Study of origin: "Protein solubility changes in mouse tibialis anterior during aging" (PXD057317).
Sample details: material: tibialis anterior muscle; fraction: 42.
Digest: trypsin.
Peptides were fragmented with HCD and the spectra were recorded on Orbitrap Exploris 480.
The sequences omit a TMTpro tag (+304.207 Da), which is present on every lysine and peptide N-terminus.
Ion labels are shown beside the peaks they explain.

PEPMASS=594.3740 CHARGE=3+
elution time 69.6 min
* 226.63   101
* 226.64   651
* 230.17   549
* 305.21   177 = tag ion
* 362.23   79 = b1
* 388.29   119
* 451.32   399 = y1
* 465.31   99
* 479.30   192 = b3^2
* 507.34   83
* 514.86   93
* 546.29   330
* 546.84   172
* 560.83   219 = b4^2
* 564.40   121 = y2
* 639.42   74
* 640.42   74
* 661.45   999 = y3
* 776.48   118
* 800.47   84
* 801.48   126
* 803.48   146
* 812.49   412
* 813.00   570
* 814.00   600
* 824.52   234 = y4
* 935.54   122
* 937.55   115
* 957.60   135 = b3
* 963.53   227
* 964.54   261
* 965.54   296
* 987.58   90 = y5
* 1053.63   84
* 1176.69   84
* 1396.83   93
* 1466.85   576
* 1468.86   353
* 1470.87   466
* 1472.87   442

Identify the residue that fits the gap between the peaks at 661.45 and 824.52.
Between the peaks lies a gap of 163.07, matching tyrosine (Y), for which the residue mass is 163.06.

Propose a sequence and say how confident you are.
* GKYYPLK (0.99)

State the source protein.
Creatine kinase M-type (Ckm, P07310), residues 171 to 177.

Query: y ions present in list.
y1, y2, y3, y4 and y5.

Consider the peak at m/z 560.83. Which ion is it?
The peak at m/z 560.83 is assigned to b4^2, which represents the first 4 residues (GKYY), charge 2+.